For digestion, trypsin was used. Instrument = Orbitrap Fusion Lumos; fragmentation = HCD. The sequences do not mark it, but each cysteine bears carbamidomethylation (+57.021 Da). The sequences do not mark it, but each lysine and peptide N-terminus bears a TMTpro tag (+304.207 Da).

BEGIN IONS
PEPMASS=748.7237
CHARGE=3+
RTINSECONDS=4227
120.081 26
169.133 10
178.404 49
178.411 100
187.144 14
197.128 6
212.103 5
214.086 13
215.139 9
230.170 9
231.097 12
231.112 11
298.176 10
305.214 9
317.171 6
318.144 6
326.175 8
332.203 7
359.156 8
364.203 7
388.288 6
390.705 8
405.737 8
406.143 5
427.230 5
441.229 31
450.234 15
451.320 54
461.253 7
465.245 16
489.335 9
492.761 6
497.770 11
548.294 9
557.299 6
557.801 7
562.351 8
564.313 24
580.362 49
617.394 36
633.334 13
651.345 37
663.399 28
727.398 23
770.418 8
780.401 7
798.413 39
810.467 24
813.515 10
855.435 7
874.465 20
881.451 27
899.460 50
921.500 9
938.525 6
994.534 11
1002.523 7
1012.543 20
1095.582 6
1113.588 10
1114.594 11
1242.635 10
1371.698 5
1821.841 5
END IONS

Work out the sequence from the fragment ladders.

Taking the precursor at m/z 748.7237 with its charge of 3+, we get a neutral mass of 2243.149 Da.

The y-ion series, read from the C-terminus, with a start of 19.018 (water plus a proton):
y1 451.320: +432.302 = K(+304.21)
y2 580.362: +129.042 = E
y3 727.398: +147.036 = M(+15.99)
y4 874.465: +147.067 = F
y5 1002.523: +128.058 = Q
MH+ minus the last y ion: 1241.63 = residues not identified by this step

b ladder from the N-terminus, baseline proton = 1.007:
b1 465.245: +464.238 = C(+57.02) with the terminal +304.21
b2 564.313: +99.068 = V
b3 651.345: +87.032 = S
b4 798.413: +147.068 = F
b5 899.460: +101.047 = T
b6 1012.543: +113.083 = L/I
b7 1113.588: +101.045 = T
b8 1242.635: +129.047 = E

Peptide: CVSFTLTEQFM(ox)EK | calculated mass: 2243.146 Da. Note that the steps do not separate L from I.

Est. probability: 99%
Identified fragments: y1 (451.320) | b5 (899.460) | y2 (580.362) | b4 (798.413) | b3 (651.345) | y3-CH4SO (663.399) | b5-H2O (881.451) | Imm-F (120.081) | b2 (564.313) | y4-CH4SO (810.467) | y3 (727.398) | b6 (1012.543) | y4 (874.465) | b1 (465.245) | internal TL-CO (187.144) | b3-H2O (633.334) | internal TE (231.097) | b6-H2O (994.534) | b7 M+1 (1114.594) | b8 (1242.635) | b7 (1113.588) | internal TL (215.139) | whole tag (305.214) | a4 (770.418) | internal TEQ (359.156) | y2-H2O (562.351) | y3-CH4SO 2+ (332.203) | b4-H2O (780.401) | y5 (1002.523) | y3 2+ (364.203) | y5-CH4SO (938.525) | internal TL-H2O (197.128) | b7-H2O (1095.582) | y5-H2O 2+ (492.761)